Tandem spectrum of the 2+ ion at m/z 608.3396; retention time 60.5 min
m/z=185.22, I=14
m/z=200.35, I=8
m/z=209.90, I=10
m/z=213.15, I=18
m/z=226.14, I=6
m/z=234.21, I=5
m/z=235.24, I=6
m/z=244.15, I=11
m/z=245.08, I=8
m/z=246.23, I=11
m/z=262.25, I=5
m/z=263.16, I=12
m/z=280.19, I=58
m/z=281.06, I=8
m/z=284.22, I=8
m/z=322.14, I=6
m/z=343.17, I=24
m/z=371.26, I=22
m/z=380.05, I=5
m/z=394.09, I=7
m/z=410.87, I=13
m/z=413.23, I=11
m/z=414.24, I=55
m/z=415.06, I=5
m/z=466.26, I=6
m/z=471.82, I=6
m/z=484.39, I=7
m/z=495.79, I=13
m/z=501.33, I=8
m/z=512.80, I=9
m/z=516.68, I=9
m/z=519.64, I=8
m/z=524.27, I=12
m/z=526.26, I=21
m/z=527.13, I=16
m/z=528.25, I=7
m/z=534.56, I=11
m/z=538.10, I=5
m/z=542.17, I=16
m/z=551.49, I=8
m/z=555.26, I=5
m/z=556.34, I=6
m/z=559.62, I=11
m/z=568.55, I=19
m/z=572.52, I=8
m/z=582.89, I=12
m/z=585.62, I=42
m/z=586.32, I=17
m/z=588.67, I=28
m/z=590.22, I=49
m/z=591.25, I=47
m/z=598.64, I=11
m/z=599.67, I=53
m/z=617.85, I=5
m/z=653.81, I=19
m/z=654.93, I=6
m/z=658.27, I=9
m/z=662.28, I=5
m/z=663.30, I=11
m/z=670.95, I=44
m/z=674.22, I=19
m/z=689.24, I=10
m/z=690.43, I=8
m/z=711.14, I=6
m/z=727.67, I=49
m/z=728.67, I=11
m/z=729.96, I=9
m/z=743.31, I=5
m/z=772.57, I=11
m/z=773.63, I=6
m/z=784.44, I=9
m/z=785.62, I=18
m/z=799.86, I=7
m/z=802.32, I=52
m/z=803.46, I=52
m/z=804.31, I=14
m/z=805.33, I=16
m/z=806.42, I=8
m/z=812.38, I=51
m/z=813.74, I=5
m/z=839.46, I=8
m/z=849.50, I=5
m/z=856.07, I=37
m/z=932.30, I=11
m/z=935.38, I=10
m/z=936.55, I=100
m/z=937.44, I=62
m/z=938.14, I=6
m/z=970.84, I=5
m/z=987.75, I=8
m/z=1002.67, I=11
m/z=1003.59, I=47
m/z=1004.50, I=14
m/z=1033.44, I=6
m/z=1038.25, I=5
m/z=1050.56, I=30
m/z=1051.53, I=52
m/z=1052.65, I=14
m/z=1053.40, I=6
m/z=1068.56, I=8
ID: IVAEEFLK[Label:13C(6)]NF, probability 99%
Elemental formula: C52[13C]6H88N12O16
Theoretical neutral mass: 1214.6643 Da
Matched intensity: 37%
Bonds covered: 8 of 9
Protein: Actin-related protein 2/3 complex subunit 4 (Arpc4, P59999)
Protein positions: 159-168
Organism: Mus musculus
Neutral mass: 1214.665 Da
Annotation: 185.22 [a2], 213.15 [b2], 280.19 [y2], 284.22 [b3], 413.23 [b4], 414.24 [y3], 415.06 [y3 13C], 524.27 [b5-H2O], 542.17 [b5], 599.67 [prec-H2O++], 689.24 [b6], 784.44 [b7-H2O], 802.32 [b7], 803.46 [y6], 804.31 [y6 13C], 936.55 [b8], 937.44 [b8 13C], 1003.59 [y8], 1004.50 [y8 13C], 1050.56 [b9]

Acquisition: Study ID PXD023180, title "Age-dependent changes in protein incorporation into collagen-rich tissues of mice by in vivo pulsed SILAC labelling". The sample under study is from Mus musculus. Experimental condition: treatment: pulsed SILAC heavy lysine diet. Protein cleavage by trypsin. Frag. method: CID. Expect fragment mass errors of up to 0.5 m/z.